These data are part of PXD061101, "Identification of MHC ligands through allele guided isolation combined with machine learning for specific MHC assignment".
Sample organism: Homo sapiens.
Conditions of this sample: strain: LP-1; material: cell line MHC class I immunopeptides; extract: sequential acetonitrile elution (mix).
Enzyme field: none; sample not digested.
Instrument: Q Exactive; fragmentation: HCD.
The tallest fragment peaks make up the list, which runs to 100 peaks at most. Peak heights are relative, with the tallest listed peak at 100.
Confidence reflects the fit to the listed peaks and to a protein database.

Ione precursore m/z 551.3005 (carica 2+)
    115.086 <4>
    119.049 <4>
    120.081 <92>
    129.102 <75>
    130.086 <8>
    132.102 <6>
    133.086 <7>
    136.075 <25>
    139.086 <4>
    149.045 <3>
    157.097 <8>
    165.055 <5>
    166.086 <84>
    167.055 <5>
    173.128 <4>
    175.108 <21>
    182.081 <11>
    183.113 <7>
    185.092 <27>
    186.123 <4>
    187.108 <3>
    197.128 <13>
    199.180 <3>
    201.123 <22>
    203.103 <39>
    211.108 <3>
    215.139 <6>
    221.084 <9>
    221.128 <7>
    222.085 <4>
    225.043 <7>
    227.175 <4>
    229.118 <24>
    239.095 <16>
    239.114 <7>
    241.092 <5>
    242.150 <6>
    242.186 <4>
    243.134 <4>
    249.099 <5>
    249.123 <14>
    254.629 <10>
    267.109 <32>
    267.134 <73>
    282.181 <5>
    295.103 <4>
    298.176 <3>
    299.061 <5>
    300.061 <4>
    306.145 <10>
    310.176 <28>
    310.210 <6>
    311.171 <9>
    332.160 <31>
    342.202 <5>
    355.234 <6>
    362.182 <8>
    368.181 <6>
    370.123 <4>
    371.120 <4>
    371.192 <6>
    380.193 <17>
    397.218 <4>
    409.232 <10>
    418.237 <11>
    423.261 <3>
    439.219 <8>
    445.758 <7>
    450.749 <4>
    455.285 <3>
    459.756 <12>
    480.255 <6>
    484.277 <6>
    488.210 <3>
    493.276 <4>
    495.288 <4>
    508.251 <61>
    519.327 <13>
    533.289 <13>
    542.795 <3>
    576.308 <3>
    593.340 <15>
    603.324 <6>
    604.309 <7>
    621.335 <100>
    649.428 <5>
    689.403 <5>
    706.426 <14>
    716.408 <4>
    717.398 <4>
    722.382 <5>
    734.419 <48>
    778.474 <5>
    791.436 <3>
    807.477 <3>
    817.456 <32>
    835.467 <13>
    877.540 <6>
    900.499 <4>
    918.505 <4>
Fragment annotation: [(166.086, "y1"), (267.134, "y2"), (368.181, "y3"), (267.109, "b2"), (380.193, "b3"), (508.251, "b4"), (254.629, "b4++"), (621.335, "b5"), (311.171, "b5++"), (734.419, "b6"), (835.467, "b7"), (418.237, "b7++"), (249.123, "y2-H2O"), (249.099, "b2-H2O"), (362.182, "b3-H2O"), (603.324, "b5-H2O"), (604.309, "b5-NH3"), (716.408, "b6-H2O"), (717.398, "b6-NH3"), (817.456, "b7-H2O"), (409.232, "b7-H2O++"), (918.505, "b8-H2O"), (459.756, "b8-H2O++"), (239.114, "a2"), (480.255, "a4"), (593.340, "a5"), (706.426, "a6"), (807.477, "a7"), (175.108, "int. TT-CO"), (185.092, "int. TT-H2O"), (197.128, "int. LT-H2O"), (199.180, "int. LL-CO"), (203.103, "int. TT"), (215.139, "int. LT"), (227.175, "int. LL"), (242.150, "int. LQ"), (243.134, "int. EL"), (355.234, "int. LQL"), (371.192, "int. ELQ"), (484.277, "int. ELQL"), (120.081, "immonium F")]
Likeliest peptide: HELQLLTTF [very high]
Modified residues: none
Elemental formula: C51H80N12O15
Monoisotopic mass: 1100.5866 Da
Mass error: -0.1 ppm
Intensity explained: 63%
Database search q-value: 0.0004
Observed mass: 1100.586 Da
Stretches of unproven order: H1-E2